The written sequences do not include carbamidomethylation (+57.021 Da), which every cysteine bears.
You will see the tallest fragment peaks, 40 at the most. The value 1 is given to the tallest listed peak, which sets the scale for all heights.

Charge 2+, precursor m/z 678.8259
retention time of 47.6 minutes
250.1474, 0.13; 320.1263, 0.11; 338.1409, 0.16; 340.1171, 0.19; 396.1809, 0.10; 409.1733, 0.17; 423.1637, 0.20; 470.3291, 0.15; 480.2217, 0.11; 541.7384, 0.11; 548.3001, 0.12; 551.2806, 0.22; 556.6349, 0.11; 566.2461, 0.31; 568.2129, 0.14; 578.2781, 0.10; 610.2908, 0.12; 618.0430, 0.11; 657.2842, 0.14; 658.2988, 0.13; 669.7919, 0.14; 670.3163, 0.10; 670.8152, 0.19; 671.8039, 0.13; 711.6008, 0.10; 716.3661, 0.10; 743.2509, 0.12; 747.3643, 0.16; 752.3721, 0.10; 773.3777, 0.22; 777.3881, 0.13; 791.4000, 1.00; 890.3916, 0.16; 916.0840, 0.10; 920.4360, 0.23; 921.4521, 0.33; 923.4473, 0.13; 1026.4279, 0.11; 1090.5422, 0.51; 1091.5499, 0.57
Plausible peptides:
1. HEAVELTAAEMR (0.80)
Observed mass: 1355.637 Da
Peak assignments: b3-H2O = 320.1263 | b3 = 338.1409 | b5 = 566.2461 | y11++ = 610.2908 | precursor-NH3++ = 670.3163 | y7-H2O = 773.3777 | y7 = 791.4000 | y8 = 920.4360 | y10 = 1090.5422 | y10 M+1 = 1091.5499

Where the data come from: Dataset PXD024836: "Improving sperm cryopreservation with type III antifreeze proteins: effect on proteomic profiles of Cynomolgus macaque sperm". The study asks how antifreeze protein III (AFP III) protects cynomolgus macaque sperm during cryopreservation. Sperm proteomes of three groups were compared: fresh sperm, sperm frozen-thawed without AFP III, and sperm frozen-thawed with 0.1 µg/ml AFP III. Conditions of this sample: organism: Macaca fascicularis; material: sperm. Proteins were subjected to digestion with trypsin. Acquisition was done on timsTOF Pro.